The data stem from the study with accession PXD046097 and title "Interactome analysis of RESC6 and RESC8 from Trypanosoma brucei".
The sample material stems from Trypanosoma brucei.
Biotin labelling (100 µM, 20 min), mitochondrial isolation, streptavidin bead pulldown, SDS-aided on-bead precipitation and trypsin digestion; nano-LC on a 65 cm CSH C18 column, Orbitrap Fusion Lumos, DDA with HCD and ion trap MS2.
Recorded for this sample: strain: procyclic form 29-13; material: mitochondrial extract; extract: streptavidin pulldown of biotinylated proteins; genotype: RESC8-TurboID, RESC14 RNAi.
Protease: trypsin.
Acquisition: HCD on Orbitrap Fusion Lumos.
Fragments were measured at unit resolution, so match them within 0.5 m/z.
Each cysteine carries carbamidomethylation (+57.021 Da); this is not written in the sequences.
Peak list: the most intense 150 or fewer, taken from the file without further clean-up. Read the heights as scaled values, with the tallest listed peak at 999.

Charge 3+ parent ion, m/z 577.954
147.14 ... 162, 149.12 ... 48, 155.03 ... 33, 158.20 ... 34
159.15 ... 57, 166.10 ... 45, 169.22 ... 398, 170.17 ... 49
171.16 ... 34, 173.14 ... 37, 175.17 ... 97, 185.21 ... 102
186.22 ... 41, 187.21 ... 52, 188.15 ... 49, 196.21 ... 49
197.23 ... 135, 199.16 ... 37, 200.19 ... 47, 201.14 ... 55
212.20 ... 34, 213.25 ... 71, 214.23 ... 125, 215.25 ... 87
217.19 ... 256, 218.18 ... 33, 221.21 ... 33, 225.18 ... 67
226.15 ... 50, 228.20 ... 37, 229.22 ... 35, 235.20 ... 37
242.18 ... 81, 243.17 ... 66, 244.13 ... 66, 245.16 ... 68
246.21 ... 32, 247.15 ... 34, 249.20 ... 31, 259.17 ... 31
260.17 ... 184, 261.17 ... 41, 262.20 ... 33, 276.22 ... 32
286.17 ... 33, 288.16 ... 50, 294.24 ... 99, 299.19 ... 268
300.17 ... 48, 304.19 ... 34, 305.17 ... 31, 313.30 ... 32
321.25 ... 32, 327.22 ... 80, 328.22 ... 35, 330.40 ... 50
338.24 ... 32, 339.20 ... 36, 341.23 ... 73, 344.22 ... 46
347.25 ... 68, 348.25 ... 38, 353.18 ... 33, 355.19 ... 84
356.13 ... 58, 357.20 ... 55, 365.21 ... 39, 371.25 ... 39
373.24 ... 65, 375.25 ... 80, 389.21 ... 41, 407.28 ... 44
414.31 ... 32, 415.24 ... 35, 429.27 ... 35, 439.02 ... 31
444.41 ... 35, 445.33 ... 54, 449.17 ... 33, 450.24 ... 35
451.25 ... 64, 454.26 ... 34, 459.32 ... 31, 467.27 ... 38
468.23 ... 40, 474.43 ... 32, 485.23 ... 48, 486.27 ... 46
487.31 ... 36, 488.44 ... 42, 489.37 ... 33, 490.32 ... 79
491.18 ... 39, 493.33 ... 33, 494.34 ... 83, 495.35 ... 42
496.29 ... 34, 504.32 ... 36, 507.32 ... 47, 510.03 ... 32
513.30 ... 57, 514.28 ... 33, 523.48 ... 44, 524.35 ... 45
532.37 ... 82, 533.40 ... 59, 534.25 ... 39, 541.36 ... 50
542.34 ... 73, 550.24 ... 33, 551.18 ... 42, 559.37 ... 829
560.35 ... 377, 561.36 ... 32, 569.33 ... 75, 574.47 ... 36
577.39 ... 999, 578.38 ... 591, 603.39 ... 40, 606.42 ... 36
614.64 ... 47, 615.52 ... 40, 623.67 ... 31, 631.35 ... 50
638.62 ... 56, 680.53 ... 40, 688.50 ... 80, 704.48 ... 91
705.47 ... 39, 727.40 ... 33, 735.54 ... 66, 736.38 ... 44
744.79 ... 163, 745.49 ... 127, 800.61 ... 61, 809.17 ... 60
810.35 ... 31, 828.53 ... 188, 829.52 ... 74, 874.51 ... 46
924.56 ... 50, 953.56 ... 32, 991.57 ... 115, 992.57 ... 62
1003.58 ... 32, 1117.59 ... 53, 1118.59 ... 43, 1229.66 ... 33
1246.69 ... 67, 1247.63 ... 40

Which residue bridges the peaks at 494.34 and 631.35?
The step is 137.01; histidine (H) has residue mass 137.06 and matches it.

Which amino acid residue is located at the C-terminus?
Residue: lysine (K).

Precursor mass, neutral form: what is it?
1730.840 Da [(m/z − 1.00728) × 3].

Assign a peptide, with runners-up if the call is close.
LMQIENEENHSLFK
Probability: 0.99

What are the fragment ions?
147.14 [y(1)], 217.19 [a(2)], 245.16 [b(2)], 294.24 [y(2)], 355.19 [b(3)-18], 407.28 [y(3)], 494.34 [y(4)], 542.34 [b(9)-18(2+)], 559.37 [y(9)(2+)], 631.35 [y(5)], 735.54 [y(12)-18(2+)], 744.79 [y(12)(2+)], 745.49 [y(6)], 874.51 [y(7)], 1003.58 [y(8)], 1117.59 [y(9)], 1118.59 [y(9) isotope], 1246.69 [y(10)], 1247.63 [y(10) isotope]

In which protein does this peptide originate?
Trichohyalin-plectin-homology domain-containing protein (Tb11.01.2800, Q383H7), residues 218 to 231.